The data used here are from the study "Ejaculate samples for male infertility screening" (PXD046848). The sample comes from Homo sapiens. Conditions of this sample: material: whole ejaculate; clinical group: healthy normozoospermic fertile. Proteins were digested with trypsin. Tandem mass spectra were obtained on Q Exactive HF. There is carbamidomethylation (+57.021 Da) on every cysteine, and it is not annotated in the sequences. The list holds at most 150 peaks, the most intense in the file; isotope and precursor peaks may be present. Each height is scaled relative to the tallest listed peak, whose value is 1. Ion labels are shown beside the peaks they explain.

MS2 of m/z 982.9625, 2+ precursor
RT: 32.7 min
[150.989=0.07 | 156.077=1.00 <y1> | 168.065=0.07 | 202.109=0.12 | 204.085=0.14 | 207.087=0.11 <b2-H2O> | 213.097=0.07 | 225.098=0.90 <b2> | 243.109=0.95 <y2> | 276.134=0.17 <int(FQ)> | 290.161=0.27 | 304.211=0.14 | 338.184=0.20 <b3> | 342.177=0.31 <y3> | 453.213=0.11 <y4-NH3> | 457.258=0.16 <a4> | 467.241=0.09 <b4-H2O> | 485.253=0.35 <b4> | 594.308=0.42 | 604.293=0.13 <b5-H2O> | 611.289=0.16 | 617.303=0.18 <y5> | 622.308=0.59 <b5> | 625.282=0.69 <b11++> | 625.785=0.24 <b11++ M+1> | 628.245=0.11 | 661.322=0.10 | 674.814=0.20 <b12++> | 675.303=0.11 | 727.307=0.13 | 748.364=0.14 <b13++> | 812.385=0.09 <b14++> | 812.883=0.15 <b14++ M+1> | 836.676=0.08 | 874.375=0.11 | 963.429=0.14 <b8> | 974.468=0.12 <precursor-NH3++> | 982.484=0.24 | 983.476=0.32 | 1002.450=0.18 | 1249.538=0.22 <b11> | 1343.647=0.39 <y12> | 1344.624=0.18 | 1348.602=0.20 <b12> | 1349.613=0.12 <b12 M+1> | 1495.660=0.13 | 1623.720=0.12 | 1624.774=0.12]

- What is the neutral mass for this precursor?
  Neutral mass = 2 × (m/z − 1.00728) = 1963.910 Da.

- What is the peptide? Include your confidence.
  1. HSLFHPEDTGQVFQVSH: 99%